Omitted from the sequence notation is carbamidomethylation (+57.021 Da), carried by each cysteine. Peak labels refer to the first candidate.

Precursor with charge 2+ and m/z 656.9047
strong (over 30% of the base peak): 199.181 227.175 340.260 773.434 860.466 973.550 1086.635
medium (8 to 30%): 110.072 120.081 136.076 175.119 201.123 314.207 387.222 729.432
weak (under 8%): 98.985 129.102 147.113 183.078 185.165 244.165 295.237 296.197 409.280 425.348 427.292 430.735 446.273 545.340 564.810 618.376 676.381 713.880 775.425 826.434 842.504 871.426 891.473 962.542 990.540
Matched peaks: 175.119 -> y1 +R, 446.273 -> y4 +GIT, 545.340 -> y5 +V, 676.381 -> y6 +M, 773.434 -> y7 +P, 387.222 -> y7 2+, 860.466 -> y8 +S, 430.735 -> y8 2+, 973.550 -> y9 +I, 1086.635 -> y10 +L, 227.175 -> b2 +LI, 340.260 -> b3 +L, 199.181 -> a2, 201.123 -> internal IS, 296.197 -> internal LIS-H2O, 314.207 -> internal LIS, 427.292 -> internal ILIS
Putative peptide: LILISPMVGITR
Posterior probability: 0.99
Modifications: none
Molecular formula: C60H109N15O15S
Precursor mass error: +0.0 ppm
Share of listed intensity explained: 79%
Bonds covered: 8 of 11
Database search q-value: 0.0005
Measured neutral mass: 1311.795 Da
Stretches of unproven order: G9-T11

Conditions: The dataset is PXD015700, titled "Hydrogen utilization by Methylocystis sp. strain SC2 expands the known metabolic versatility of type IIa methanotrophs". The biological source of the sample is Methylocystis hydrogenophila. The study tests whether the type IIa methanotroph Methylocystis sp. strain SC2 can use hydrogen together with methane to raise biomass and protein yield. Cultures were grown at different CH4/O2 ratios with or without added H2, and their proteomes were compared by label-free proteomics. Experimental condition: strain: SC2; material: cells. Protein digestion was performed with trypsin. Instrument of acquisition: Q Exactive.